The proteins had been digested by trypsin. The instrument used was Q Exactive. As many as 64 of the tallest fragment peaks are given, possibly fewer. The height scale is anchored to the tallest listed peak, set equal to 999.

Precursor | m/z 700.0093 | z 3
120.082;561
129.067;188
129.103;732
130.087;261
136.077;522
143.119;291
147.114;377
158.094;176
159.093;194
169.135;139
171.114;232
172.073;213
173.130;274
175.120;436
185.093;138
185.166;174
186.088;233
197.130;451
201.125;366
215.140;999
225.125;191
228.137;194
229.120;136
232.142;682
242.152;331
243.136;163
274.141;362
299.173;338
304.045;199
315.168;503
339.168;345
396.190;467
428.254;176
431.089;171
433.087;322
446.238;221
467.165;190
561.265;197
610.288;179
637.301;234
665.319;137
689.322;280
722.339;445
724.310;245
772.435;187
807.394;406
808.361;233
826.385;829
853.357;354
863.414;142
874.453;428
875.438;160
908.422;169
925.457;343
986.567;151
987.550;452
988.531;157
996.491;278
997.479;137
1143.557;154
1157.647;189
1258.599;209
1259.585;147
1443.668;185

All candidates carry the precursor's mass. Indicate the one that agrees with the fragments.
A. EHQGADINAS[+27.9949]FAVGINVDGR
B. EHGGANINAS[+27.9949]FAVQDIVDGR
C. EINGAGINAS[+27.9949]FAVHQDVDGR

C, which is EINGAGINAS[+27.9949]FAVHQDVDGR.

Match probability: 0.90
Assignments: {"175.120": "y1+ +R", "232.142": "y2+ +G", "446.238": "y4+ +VD", "561.265": "y5+ +D", "689.322": "y6+ +Q", "826.385": "y7+ +H", "925.457": "y8+ +V", "996.491": "y9+ +A", "1143.557": "y10+ +F", "1258.599": "y11+ +S[+27.9949]", "665.319": "y12++ +A", "1443.668": "y13+ +N", "722.339": "y13++", "807.394": "y15++ +GI", "243.136": "b2+ +EI", "158.094": "y1-NH3+", "908.422": "y8-NH3+", "225.125": "b2-H2O+", "339.168": "b3-H2O+", "396.190": "b4-H2O+", "215.140": "a2+", "129.067": "int GA", "143.119": "int GI-CO", "171.114": "int GI", "172.073": "int NG", "186.088": "int NA", "228.137": "int IN", "242.152": "int AGI", "299.173": "int INA", "120.082": "imm(F)"}